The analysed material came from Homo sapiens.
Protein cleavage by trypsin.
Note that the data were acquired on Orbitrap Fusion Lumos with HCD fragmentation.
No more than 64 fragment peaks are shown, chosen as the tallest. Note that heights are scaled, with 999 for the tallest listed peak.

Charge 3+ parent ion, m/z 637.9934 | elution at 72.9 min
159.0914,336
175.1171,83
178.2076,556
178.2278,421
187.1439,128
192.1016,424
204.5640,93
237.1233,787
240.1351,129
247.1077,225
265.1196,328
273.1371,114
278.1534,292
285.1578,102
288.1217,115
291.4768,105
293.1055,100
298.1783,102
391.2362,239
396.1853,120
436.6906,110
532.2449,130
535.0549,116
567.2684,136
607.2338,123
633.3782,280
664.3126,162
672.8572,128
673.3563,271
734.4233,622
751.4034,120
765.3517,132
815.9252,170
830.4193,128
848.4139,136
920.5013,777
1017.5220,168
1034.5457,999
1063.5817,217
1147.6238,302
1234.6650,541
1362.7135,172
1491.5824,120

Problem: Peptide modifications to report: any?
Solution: Yes, the peptide carries a diglycine remnant of ubiquitin on K12.

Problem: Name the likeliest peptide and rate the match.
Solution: YTEGVQSLNWTK(gg)IMK, 0.99

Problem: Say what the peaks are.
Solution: 159.0914: imm(W) | 237.1233: a2 | 247.1077: b2-H2O | 265.1196: b2 | 278.1534: y2 | 285.1578: int. GVQ | 288.1217: int. TEG | 391.2362: y3 | 532.2449: b5-H2O | 633.3782: y4 | 672.8572: y10-H2O²⁺ | 673.3563: y10-NH3²⁺ | 734.4233: y5 | 751.4034: y12-NH3²⁺ | 765.3517: b7 | 815.9252: y13-NH3²⁺ | 920.5013: y6 | 1017.5220: y7-NH3 | 1034.5457: y7 | 1147.6238: y8 | 1234.6650: y9 | 1362.7135: y10

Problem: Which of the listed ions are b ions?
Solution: b2 and b7.

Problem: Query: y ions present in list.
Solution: y2, y3, y4, y5, y6, y7, y8, y9 and y10.

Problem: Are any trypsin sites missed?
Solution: No, none.